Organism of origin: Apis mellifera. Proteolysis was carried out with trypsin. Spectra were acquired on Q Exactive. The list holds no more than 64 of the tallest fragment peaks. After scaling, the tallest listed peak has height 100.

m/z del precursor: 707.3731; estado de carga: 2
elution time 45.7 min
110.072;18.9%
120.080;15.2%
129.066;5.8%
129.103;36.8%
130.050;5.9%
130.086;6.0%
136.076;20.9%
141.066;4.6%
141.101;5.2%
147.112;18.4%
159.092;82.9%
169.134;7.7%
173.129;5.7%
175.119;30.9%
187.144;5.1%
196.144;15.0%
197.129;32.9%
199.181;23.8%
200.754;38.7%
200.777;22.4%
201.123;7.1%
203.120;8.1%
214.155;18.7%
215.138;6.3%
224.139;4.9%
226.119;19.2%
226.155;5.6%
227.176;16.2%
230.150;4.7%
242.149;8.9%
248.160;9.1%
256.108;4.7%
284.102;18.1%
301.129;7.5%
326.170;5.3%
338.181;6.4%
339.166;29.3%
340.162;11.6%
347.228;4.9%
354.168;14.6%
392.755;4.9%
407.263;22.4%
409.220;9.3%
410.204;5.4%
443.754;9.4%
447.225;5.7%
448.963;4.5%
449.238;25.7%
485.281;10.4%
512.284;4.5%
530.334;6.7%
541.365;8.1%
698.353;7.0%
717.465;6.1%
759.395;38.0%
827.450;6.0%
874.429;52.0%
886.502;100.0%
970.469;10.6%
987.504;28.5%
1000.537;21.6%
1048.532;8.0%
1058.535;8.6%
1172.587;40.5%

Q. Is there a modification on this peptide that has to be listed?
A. Nope.

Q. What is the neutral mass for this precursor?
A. 1412.732 Da = 2 × (m/z − 1.00728).

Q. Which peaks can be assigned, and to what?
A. [(175.119, "y1"), (530.334, "y4"), (759.395, "y6"), (874.429, "y7"), (987.504, "y8"), (1058.535, "y9"), (1172.587, "y10"), (242.149, "b2"), (970.469, "y8-NH3"), (224.139, "b2-H2O"), (338.181, "b3-H2O"), (339.166, "b3-NH3"), (409.220, "b4-H2O"), (410.204, "b4-NH3"), (214.155, "a2"), (698.353, "prec-H2O^2")]

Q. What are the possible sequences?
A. QLNALDNDELLR (very high, 99%)